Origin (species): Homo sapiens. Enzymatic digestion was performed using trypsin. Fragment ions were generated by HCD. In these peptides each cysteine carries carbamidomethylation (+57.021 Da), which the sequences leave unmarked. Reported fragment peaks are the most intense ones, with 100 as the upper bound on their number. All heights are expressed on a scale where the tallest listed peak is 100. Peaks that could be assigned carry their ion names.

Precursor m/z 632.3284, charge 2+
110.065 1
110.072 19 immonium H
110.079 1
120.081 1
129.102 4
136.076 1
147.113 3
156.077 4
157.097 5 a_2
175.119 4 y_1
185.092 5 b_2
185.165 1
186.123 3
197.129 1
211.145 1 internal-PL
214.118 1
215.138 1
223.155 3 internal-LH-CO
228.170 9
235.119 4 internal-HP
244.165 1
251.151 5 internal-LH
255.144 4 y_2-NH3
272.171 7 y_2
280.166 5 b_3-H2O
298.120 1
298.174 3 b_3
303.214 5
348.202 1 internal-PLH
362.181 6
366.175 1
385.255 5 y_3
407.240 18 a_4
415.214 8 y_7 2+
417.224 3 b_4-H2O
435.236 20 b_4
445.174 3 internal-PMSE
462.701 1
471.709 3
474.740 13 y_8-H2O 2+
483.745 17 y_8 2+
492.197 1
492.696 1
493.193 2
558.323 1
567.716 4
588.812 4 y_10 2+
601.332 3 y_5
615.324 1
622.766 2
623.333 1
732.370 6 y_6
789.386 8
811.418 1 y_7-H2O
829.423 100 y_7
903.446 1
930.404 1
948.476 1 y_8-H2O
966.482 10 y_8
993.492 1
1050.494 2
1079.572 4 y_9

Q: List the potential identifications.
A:
  SPLHPMSEIPR 99%

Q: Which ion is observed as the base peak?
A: m/z 829.423, ion y_7, the last 7 residues (PMSEIPR), charge 1+.